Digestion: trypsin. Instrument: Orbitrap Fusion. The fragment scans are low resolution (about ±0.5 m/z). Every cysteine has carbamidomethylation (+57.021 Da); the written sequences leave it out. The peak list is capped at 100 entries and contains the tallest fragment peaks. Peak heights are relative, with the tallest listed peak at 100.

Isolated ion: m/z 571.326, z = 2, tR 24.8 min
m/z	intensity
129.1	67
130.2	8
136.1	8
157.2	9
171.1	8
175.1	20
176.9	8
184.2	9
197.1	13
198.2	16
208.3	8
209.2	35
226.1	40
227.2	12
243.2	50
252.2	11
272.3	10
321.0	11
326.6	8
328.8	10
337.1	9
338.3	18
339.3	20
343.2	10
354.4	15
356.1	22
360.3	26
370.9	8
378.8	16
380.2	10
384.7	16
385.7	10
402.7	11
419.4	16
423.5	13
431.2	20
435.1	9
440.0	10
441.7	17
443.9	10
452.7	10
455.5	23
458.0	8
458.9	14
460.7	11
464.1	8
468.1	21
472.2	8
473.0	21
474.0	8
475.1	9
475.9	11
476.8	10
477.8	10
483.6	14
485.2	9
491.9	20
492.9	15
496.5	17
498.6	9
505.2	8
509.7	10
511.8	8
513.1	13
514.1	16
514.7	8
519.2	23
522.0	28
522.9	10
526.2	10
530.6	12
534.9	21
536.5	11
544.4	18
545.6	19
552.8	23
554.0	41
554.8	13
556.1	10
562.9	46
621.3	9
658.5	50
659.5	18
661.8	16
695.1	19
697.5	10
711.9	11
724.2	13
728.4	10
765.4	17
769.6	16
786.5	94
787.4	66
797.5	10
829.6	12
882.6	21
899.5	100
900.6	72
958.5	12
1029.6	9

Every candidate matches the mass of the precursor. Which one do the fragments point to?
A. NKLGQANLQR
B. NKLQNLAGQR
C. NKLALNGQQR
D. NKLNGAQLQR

B, namely NKLQNLAGQR. Tally of matched b and y ions: 7 for A, 12 for B, 8 for C and 8 for D.

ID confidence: 99%
Explained peaks:
175.1 y1
360.3 y3
431.2 y4
544.4 y5
658.5 y6
786.5 y7
899.5 y8
514.7 y9++
243.2 b2
157.2 y1-H2O
343.2 y3-NH3
882.6 y8-NH3
226.1 b2-NH3
338.3 b3-H2O
339.3 b3-NH3
765.4 b7-NH3
659.5 y6 isotope
900.6 y8 isotope